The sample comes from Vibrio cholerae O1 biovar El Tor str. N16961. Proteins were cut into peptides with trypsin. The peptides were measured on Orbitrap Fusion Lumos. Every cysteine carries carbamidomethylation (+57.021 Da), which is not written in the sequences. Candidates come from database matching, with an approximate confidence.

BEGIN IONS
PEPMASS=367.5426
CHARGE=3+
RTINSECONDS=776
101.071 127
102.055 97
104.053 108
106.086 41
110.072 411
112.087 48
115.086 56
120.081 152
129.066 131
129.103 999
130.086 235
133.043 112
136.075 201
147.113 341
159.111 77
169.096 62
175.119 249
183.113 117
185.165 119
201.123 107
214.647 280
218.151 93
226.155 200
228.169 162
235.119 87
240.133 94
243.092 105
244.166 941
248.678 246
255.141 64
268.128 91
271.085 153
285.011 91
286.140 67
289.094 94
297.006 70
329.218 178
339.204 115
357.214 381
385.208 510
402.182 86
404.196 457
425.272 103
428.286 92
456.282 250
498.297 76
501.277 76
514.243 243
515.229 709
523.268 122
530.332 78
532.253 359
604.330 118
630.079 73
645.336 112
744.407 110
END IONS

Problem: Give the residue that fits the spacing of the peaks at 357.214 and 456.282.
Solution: Subtraction gives 99.068, which matches the residue mass of valine (V) (99.068).

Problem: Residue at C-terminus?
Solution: K = lysine.

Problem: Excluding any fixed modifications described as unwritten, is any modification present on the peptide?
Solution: No reportable modification.

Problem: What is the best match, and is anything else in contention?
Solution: VKEVLQCPK 99%

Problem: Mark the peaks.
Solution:
- y1, 147.113
- y2, 244.166
- y3, 404.196
- y4, 532.253
- y5, 645.336
- y6, 744.407
- y8(2+), 501.277
- b2, 228.169
- b3, 357.214
- b4, 456.282
- y1-H2O, 129.103
- y1-NH3, 130.086
- y2-H2O, 226.155
- y4-H2O, 514.243
- y4-NH3, 515.229
- b3-H2O, 339.204
- a3, 329.218
- a4, 428.286
- int(QC), 289.094
- int(LQC), 402.182
- Imm-Q, 101.071
- Imm-E, 102.055
- Imm-C(cam), 133.043

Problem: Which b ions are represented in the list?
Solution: b2, b3 and b4.

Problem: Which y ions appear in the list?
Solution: y1, y2, y3, y4, y5, y6 and y8.